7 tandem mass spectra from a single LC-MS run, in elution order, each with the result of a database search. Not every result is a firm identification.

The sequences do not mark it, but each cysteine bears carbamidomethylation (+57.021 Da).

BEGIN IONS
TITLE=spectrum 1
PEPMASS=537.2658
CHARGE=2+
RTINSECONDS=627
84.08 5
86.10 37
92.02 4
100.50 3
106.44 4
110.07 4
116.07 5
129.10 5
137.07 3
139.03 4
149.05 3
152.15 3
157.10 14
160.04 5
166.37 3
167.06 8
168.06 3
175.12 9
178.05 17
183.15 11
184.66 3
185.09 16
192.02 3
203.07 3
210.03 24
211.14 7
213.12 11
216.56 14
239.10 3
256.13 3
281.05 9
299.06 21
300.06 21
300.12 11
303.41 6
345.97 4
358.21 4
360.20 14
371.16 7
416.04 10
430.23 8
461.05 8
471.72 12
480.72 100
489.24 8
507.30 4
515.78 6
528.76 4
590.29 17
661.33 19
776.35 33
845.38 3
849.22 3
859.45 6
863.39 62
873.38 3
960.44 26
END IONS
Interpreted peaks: 175.12 is y1 +R; 360.20 is y3 +GQ; 489.24 is y4 +E; 590.29 is y5 +T; 661.33 is y6 +A; 776.35 is y7 +D; 863.39 is y8 +S; 960.44 is y9 +P; 480.72 is y9++; 211.14 is b2 +IP; 845.38 is y8-H2O; 471.72 is y9-H2O++; 183.15 is a2; 528.76 is prec-NH3++; 157.10 is internal-PS-CO; 185.09 is internal-PS; 203.07 is internal-SD; 300.12 is internal-PSD; 371.16 is internal-PSDA; 86.10 is imm. L/I
Putative peptide: IPSDATEGQR (99%)
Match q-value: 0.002

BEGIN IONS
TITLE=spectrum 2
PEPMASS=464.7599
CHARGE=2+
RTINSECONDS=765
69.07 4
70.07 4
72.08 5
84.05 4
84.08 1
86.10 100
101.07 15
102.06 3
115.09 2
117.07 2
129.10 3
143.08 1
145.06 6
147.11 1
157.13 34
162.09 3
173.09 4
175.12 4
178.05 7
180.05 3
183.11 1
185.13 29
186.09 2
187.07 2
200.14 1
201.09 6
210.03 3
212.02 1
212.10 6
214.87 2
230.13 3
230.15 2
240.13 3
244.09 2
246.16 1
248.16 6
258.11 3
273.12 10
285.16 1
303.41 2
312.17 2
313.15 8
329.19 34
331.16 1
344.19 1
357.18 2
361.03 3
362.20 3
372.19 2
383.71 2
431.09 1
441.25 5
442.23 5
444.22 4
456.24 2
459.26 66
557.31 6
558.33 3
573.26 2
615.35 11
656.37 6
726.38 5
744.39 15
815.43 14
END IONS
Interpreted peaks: 147.11 is y1 +K; 248.16 is y2 +T; 362.20 is y3 +N; 459.26 is y4 +P; 230.13 is y4++; 558.33 is y5 +V; 615.35 is y6 +G; 744.39 is y7 +E; 815.43 is y8 +A; 185.13 is b2 +IA; 129.10 is y1-H2O; 230.15 is y2-H2O; 344.19 is y3-H2O; 441.25 is y4-H2O; 442.23 is y4-NH3; 726.38 is y7-H2O; 157.13 is a2; 173.09 is internal-AE-CO; 187.07 is internal-EG; 201.09 is internal-AE; 212.10 is internal-PN; 258.11 is internal-AEG; 313.15 is internal-PNT; 357.18 is internal-AEGV; 70.07 is imm. P; 72.08 is imm. V; 84.05 is imm. E-H2O; 84.08 is imm. K-NH3; 86.10 is imm. L/I; 102.06 is imm. E
Putative peptide: IAEGVPNTK (99%)
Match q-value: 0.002

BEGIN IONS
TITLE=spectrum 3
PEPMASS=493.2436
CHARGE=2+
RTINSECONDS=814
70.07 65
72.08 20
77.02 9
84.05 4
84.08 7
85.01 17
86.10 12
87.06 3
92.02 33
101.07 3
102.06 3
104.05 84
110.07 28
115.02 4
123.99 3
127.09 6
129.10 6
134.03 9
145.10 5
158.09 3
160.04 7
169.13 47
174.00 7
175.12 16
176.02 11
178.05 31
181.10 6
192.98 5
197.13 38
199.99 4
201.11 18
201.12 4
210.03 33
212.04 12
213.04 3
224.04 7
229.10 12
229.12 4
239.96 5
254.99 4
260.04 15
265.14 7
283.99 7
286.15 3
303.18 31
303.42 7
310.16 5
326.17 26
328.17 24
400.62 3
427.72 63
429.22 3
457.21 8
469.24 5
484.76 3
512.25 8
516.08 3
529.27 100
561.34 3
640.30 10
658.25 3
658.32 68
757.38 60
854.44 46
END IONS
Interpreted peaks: 175.12 is y1 +R; 303.18 is y2 +Q; 529.27 is y4 +PE; 265.14 is y4++; 658.32 is y5 +E; 757.38 is y6 +V; 854.44 is y7 +P; 427.72 is y7++; 229.10 is b2 +MP; 328.17 is b3 +V; 457.21 is b4 +E; 158.09 is y1-NH3; 286.15 is y2-NH3; 512.25 is y4-NH3; 640.30 is y5-H2O; 310.16 is b3-H2O; 201.11 is a2; 429.22 is a4; 169.13 is internal-PV-CO; 197.13 is internal-PV; 201.12 is internal-VE-CO; 229.12 is internal-VE; 326.17 is internal-PVE; 70.07 is imm. P; 72.08 is imm. V; 84.05 is imm. E-H2O; 101.07 is imm. Q; 102.06 is imm. E; 104.05 is imm. M
Putative peptide: MPVEPEQR (95%)
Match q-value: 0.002

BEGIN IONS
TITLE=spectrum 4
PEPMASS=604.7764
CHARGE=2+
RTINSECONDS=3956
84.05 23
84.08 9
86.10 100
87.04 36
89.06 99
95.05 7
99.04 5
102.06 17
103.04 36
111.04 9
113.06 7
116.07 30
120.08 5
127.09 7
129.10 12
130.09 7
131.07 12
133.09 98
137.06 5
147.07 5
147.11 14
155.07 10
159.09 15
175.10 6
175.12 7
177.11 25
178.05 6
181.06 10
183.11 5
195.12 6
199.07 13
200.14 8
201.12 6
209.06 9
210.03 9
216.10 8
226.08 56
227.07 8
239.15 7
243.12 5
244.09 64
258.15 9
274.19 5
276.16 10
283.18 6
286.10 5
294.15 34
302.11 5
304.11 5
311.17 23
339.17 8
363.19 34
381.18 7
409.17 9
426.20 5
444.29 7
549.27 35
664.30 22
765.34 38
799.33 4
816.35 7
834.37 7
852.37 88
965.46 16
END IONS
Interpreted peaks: 147.11 is y1 +K; 276.16 is y2 +E; 363.19 is y3 +S; 549.27 is y4 +W; 664.30 is y5 +D; 765.34 is y6 +T; 852.37 is y7 +S; 965.46 is y8 +I; 244.09 is b2 +EN; 129.10 is y1-H2O; 130.09 is y1-NH3; 258.15 is y2-H2O; 834.37 is y7-H2O; 226.08 is b2-H2O; 227.07 is b2-NH3; 339.17 is b3-H2O; 426.20 is b4-H2O; 102.06 is a1; 216.10 is a2; 183.11 is internal-IS-H2O; 201.12 is internal-IS; 286.10 is internal-STD-H2O; 302.11 is internal-DW; 304.11 is internal-STD; 84.05 is imm. E-H2O; 84.08 is imm. K-NH3; 86.10 is imm. L/I; 159.09 is imm. W
Putative peptide: ENISTDWSEK (99%)
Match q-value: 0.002

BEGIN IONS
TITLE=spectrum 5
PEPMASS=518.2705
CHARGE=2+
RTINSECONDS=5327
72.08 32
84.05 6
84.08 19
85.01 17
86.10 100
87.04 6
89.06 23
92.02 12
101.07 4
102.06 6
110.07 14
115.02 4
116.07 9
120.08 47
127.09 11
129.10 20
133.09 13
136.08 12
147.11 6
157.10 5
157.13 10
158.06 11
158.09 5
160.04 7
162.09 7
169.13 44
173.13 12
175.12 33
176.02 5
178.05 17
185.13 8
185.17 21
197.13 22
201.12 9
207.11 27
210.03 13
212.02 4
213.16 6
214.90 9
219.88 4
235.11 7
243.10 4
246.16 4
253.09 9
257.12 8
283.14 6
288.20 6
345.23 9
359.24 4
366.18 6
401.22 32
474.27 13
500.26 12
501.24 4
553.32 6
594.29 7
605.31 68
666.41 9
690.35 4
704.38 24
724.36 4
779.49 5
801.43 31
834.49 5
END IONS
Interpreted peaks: 175.12 is y1 +R; 345.23 is y3 +AV; 474.27 is y4 +E; 605.31 is y5 +M; 704.38 is y6 +V; 801.43 is y7 +P; 401.22 is y7++; 235.11 is b2 +FS; 158.09 is y1-NH3; 207.11 is a2; 72.08 is imm. V; 84.05 is imm. E-H2O; 102.06 is imm. E; 120.08 is imm. F
Putative peptide: FSPVMEAVR (95%)
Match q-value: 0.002

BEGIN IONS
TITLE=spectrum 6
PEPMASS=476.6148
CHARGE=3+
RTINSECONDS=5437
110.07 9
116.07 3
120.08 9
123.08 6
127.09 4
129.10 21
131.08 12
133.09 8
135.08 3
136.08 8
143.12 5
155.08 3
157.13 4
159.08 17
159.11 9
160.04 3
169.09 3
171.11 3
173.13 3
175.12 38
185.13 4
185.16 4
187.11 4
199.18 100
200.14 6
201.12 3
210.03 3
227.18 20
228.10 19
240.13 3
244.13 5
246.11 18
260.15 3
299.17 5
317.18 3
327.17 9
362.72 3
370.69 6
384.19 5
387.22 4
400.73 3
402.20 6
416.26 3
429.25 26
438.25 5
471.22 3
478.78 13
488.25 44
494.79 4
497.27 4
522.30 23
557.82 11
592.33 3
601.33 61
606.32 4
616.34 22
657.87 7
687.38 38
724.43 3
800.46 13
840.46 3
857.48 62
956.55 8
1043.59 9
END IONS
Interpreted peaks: 175.12 is y1 +R; 488.25 is y4 +PTD; 616.34 is y5 +K; 687.38 is y6 +A; 800.46 is y7 +L; 400.73 is y7++; 857.48 is y8 +G; 429.25 is y8++; 956.55 is y9 +V; 478.78 is y9++; 1043.59 is y10 +S; 522.30 is y10++; 557.82 is y11++ +A; 601.33 is y12++ +S; 657.87 is y13++ +I; 227.18 is b2 +LI; 471.22 is y4-NH3; 840.46 is y8-NH3; 592.33 is y12-H2O++; 199.18 is a2; 131.08 is internal-SA-CO; 143.12 is internal-GL-CO; 157.13 is internal-LA-CO; 159.08 is internal-SA; 159.11 is internal-SV-CO; 171.11 is internal-GL; 173.13 is internal-IS-CO; 185.13 is internal-LA; 187.11 is internal-SV; 200.14 is internal-AK; 201.12 is internal-IS; 228.10 is internal-SAS-H2O; 244.13 is internal-SVG; 246.11 is internal-SAS
Putative peptide: LISASVGLAKPTDR (99%)
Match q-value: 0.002

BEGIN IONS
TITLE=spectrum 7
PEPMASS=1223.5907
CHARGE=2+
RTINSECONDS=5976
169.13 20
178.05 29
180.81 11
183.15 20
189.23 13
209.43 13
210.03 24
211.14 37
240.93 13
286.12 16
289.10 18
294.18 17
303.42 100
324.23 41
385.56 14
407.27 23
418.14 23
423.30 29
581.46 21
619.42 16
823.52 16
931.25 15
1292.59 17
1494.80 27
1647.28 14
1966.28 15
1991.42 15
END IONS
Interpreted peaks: none
Putative peptide: no peptide assigned

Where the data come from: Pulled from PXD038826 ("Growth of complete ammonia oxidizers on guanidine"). The sample comes from Candidatus Nitrospira inopinata. Proteomics of the comammox bacterium Nitrospira inopinata grown on guanidine or ammonium as sole substrate. The design compares protein expression between the two substrate treatments, with replicate cultures. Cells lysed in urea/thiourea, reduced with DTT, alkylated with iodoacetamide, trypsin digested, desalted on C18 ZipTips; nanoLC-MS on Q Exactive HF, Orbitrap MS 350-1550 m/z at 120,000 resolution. Peptides were produced with trypsin as the protease. Precursors were fragmented using HCD; instrument: Q Exactive HF.